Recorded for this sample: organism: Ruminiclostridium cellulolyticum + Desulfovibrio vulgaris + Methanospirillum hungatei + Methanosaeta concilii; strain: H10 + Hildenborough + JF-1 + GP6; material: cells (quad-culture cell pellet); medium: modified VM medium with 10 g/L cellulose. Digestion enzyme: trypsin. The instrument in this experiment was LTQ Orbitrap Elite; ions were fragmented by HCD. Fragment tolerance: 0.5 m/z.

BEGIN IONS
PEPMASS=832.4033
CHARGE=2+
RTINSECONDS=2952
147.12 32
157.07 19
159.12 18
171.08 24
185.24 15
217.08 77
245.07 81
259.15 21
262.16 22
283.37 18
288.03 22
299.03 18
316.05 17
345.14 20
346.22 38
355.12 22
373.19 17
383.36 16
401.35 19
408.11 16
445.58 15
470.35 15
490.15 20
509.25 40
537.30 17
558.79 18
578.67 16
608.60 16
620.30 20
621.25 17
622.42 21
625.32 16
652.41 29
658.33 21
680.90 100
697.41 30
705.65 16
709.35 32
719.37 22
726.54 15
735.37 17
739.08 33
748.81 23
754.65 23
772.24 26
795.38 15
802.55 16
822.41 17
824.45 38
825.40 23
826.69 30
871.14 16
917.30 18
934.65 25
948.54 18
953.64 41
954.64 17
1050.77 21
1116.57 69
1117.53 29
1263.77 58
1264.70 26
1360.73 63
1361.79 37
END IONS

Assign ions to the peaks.
680.90: y11^2 | 1116.57: y9 | 1360.73: y11 | 1263.77: y10 | 953.64: y8 | 509.25: y4 | 824.45: y7 | 346.22: y3 | 1361.79: y11+i | 709.35: y6 | 147.12: y1 | 1117.53: y9+i | 1264.70: y10+i | 754.65: y12^2 | 825.40: y7+i | 622.42: y5 | 401.35: b4 | 157.07: b2 | 558.79: y9^2 | 954.64: y8+i | 822.41: b7-H2O | 373.19: a4 | 383.36: b4-H2O

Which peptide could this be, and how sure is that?
GVFPFYEDSIYAQK
Chance of being right: 99%

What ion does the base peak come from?
The peak at m/z 680.90 is y11^2: the last 11 residues (PFYEDSIYAQK), charge 2+.

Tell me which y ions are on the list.
y1, y3, y4, y5, y6, y7, y8, y9, y10, y11 and y12.

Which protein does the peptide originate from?
Vitamin B12-dependent ribonucleotide reductase (Ccel_2401, B8I5J5, Ruminiclostridium cellulolyticum), residues 390 to 403.

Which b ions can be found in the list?
b2 and b4.